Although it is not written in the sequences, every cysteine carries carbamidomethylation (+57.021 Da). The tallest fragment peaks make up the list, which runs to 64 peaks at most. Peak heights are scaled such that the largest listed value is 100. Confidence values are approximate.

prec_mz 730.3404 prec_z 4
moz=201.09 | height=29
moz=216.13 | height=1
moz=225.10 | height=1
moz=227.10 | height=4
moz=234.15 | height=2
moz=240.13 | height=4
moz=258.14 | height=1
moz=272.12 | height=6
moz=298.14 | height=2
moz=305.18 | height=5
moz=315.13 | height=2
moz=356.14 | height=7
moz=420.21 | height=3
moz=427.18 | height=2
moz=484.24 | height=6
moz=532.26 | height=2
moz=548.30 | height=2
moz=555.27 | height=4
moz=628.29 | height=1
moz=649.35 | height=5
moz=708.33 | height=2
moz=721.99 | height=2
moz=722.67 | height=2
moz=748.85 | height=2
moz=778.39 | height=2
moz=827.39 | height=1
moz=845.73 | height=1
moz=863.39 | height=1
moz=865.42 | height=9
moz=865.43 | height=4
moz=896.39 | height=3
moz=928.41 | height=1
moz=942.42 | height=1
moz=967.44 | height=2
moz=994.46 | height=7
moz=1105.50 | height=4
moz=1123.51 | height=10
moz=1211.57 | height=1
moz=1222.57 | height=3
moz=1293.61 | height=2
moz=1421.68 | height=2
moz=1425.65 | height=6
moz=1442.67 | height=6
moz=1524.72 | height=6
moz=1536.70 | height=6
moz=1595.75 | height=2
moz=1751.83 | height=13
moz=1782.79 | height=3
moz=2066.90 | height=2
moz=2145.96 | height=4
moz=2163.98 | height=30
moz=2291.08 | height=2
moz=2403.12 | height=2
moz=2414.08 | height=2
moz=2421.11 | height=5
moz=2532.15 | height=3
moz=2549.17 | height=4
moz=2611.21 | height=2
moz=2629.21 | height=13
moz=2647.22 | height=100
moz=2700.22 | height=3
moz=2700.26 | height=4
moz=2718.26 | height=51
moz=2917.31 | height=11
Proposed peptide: AEAPEEKPAEDSKDQAVEESETKDASK
P(correct): 0.99
Modifications: none
Molecular formula: C119H192N32O53
Precursor mass error: +0.4 ppm
Bond coverage: 18 of 26
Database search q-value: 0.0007
Protein match: Uncharacterized protein (NEMVEDRAFT_v1g248322, A7T099)
Protein positions: 18-44
Measured neutral mass: 2917.332 Da
Residues whose order the peaks leave open: A1-E2, P4-E5, E6-K7, P8-D11, S12-K13, S26-K27
Assignments:
201.09  b2
216.13  y2-H2O
227.10  int. PE
234.15  y2
240.13  int. EK-H2O
258.14  int. EK
272.12  b3
298.14  int. EAP
305.18  y3
315.13  int. DQA
356.14  int. PEE
420.21  y4
427.18  int. EAPE
484.24  int. PEEK
548.30  y5
628.29  int. PAEDSK
649.35  y6
721.99  y20^3+
778.39  y7
865.43  y8
994.46  y9
1105.50  y10-H2O
1123.51  y10
1222.57  y11
1293.61  y12
1421.68  y13
1536.70  y14
1751.83  y16
2145.96  y20-H2O
2163.98  y20
2403.12  y22-H2O
2421.11  y22
2532.15  y23-H2O
2629.21  y24-H2O
2647.22  y24
2700.26  y25-H2O
2718.26  y25

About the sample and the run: In terms of species, the sample is from Nematostella vectensis. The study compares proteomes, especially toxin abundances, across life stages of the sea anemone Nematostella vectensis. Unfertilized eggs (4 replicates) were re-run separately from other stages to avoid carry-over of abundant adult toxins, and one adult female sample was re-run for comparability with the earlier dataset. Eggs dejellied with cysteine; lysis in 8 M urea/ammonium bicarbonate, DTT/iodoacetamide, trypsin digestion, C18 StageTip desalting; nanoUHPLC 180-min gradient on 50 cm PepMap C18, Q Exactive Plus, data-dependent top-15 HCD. Proteolysis was carried out with trypsin. Where isotope peaks gave a fragment's charge, it was converted to its singly charged m/z.